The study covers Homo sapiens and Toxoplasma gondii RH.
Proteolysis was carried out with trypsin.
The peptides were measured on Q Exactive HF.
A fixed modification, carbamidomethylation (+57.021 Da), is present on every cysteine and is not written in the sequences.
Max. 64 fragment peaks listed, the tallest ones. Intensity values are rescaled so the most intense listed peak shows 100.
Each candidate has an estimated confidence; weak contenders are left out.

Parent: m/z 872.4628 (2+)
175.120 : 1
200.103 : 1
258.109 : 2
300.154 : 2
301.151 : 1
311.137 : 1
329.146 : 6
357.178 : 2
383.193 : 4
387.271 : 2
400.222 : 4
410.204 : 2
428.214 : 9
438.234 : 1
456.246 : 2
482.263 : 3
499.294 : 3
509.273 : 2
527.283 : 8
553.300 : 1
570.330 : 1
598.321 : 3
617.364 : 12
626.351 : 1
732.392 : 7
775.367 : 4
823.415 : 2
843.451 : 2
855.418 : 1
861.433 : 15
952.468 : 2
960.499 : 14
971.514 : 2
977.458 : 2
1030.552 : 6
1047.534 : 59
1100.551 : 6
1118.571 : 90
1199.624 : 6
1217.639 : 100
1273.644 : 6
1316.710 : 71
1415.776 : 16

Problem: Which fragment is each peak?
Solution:
y1 +R: 175.120
y3 +IV: 387.271
y5 +TE: 617.364
y6 +D: 732.392
y7 +E: 861.433
y8 +V: 960.499
y9 +S: 1047.534
y10 +A: 1118.571
y11 +V: 1217.639
y12 +V: 1316.710
y13 +V: 1415.776
b3 +AGA: 200.103
b4 +E: 329.146
b5 +V: 428.214
b6 +V: 527.283
b7 +V: 626.351
y4-NH3: 499.294
y10-H2O: 1100.551
y11-H2O: 1199.624
b4-H2O: 311.137
b5-H2O: 410.204
b6-H2O: 509.273
a4: 301.151
a5: 400.222
internal GAE: 258.109
internal AEV: 300.154
internal GAEV: 357.178

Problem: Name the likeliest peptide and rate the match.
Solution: AGAEVVVASVEDTEIVR
Assignment confidence: firm, 99%

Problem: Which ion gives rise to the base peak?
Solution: m/z 1217.639 is assigned as y11, that is, the last 11 residues (VASVEDTEIVR), charge 1+.